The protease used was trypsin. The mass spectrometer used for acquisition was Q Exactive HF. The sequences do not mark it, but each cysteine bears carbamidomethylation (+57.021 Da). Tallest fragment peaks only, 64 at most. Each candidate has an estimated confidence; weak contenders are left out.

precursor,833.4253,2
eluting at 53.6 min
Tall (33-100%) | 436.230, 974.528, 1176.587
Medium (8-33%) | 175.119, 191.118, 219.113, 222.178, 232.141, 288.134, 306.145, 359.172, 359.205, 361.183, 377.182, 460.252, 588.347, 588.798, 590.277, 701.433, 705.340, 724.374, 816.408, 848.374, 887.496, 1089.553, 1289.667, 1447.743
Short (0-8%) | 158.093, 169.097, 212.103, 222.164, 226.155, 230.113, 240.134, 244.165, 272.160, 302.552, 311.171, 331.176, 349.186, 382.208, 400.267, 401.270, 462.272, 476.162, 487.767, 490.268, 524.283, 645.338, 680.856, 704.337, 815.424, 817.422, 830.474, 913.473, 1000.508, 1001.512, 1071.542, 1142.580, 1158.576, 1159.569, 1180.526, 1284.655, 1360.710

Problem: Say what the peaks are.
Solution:
175.119: y1 +R
232.141: y2 +G
361.183: y3 +E
460.252: y4 +V
588.347: y5 +K
701.433: y6 +I
830.474: y7 +E
887.496: y8 +G
974.528: y9 +S
487.767: y9++
1089.553: y10 +D
1176.587: y11 +S
588.798: y11++
1289.667: y12 +I
645.338: y12++
1360.710: y13 +A
680.856: y13++
1447.743: y14 +S
724.374: y14++
219.113: b2 +FA
306.145: b3 +S
377.182: b4 +A
490.268: b5 +I
158.093: y1-NH3
1071.542: y10-H2O
1158.576: y11-H2O
1159.569: y11-NH3
288.134: b3-H2O
359.172: b4-H2O
191.118: a2
349.186: a4
462.272: a5
212.103: internal-ASA-H2O
230.113: internal-ASA
272.160: internal-SAI

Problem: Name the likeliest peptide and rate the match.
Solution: FASAISDSGEIKVEGR, 99%

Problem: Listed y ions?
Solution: y1, y2, y3, y4, y5, y6, y7, y8, y9, y10, y11, y12, y13 and y14.